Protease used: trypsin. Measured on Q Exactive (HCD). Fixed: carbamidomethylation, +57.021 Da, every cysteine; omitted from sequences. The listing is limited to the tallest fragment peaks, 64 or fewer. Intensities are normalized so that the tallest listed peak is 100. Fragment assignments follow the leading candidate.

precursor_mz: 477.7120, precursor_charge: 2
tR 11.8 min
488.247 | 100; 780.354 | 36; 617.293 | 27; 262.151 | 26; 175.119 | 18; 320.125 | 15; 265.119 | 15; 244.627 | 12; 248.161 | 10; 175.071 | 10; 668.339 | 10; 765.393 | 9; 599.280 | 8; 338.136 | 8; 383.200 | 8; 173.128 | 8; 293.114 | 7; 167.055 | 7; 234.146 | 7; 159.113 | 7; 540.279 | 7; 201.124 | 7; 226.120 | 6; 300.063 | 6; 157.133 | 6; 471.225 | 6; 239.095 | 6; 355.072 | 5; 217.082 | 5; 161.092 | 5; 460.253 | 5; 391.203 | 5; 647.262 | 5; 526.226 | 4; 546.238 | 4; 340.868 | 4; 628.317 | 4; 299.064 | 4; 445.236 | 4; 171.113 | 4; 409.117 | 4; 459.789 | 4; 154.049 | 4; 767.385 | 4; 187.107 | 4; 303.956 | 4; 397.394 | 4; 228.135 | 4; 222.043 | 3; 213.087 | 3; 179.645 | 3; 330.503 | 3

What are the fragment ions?
175.119 y1 | 262.151 y2 | 488.247 y4 | 244.627 y4++ | 617.293 y5 | 780.354 y6 | 175.071 b2 | 338.136 b3 | 471.225 y4-NH3 | 599.280 y5-H2O | 320.125 b3-H2O | 217.082 int ES | 265.119 int YE-CO | 293.114 int YE

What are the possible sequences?
SSYEPESR - firm, 99%

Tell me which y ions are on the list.
y1, y2, y4, y5 and y6.

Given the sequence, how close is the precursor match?
Calc. m/z 477.7118, error +0.4 ppm.

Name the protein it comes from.
1,4-alpha-glucan branching enzyme (LOC104242868, A0A1U7XZG9, Nicotiana sylvestris), residues 51 to 58; the same sequence is also encoded elsewhere (other genes: 1).

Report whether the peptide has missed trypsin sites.
Zero missed sites.